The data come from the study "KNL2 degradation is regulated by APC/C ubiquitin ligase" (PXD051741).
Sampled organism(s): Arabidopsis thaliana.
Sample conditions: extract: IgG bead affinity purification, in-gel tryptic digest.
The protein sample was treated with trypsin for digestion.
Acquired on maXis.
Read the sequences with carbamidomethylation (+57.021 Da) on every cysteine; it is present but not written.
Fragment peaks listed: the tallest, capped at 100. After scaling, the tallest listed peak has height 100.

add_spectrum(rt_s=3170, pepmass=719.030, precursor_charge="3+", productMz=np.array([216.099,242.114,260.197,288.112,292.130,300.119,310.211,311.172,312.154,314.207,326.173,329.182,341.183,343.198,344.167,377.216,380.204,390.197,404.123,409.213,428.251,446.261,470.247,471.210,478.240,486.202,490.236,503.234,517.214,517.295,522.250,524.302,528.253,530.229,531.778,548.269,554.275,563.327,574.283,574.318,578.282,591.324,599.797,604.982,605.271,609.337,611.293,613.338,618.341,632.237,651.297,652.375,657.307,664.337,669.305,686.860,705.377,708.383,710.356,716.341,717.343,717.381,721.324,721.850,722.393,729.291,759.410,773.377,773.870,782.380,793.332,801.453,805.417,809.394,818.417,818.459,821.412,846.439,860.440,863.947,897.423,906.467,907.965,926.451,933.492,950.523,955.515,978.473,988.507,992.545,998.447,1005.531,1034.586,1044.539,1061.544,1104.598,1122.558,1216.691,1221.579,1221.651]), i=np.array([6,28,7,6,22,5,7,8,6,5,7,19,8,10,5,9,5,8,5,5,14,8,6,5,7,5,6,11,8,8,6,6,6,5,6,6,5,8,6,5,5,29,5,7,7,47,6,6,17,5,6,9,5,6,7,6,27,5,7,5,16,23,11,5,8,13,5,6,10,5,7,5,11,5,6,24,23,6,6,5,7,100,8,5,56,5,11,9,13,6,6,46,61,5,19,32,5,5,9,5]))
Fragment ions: 517.30 (y(5)); 618.34 (y(6)); 705.38 (y(7)); 818.46 (y(8)); 933.49 (y(9)); 1061.54 (y(10)); 1221.58 (y(11)); 611.29 (y(11)^2); 773.87 (y(14)^2); 409.21 (b(4)); 609.34 (b(6)); 821.41 (b(8)); 669.31 (b(12)^2); 1044.54 (y(10)-NH3); 716.34 (y(13)-H2O^2); 478.24 (b(5)-H2O); 591.32 (b(6)-H2O); 717.34 (b(13)-NH3^2); 404.12 (int CQD); 486.20 (int PDLC)
Best candidate: LGHTSIPDLCQDLSTLEGAK, 0.99
Modified residues: only the fixed ones | Elemental formula: C91H151N25O33S | Calculated monoisotopic mass: 2154.0627 Da | Cleavages seen: 10 of 19 | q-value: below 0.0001